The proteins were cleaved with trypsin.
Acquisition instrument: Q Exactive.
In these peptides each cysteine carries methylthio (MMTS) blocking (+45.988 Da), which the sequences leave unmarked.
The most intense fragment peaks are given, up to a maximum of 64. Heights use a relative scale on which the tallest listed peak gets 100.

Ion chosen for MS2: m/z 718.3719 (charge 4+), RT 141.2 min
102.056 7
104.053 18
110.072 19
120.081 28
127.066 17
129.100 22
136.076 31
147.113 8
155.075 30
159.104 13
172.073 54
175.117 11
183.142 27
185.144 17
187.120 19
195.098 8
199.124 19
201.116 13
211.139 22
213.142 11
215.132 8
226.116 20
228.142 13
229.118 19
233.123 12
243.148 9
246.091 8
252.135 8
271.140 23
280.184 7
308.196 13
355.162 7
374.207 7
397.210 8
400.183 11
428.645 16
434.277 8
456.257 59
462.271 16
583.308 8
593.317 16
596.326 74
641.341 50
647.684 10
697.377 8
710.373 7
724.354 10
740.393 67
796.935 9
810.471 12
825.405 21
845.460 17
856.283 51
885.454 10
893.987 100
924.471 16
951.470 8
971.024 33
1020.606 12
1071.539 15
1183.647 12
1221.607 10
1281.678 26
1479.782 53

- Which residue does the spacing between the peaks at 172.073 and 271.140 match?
  With a residue mass of 99.068, valine (V) matches the gap of 99.067.

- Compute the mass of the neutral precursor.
  By the relation M = (m/z − 1.00728) × 4, M is 2869.458 Da.

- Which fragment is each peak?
  102.06 -> imm(E), 104.05 -> imm(M), 110.07 -> imm(H), 120.08 -> imm(F), 172.07 -> b2, 175.12 -> y1, 229.12 -> int(VE), 243.15 -> a3, 246.09 -> int(MN), 252.14 -> int(PGP), 271.14 -> b3, 308.20 -> int(PPI), 400.18 -> b4, 456.26 -> y4, 462.27 -> int(PGPPI), 593.32 -> y5, 596.33 -> y16^3, 641.34 -> y11^2, 647.68 -> y18^3, 724.35 -> y6, 740.39 -> y13^2, 796.94 -> y14^2, 825.41 -> y7, 845.46 -> y15^2, 893.99 -> y16^2, 924.47 -> y8, 971.02 -> y18^2, 1071.54 -> y9, 1281.68 -> y11, 1479.78 -> y13

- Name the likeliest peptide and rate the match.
  GNVEVSVMNPGPPIPTPLFVTMHPPSR, 0.99

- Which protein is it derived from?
  Ig-like domain-containing protein (A0A8V0XEJ0), residues 162 to 188.

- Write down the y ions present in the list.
  y1, y4, y5, y6, y7, y8, y9, y11, y13, y14, y15, y16 and y18.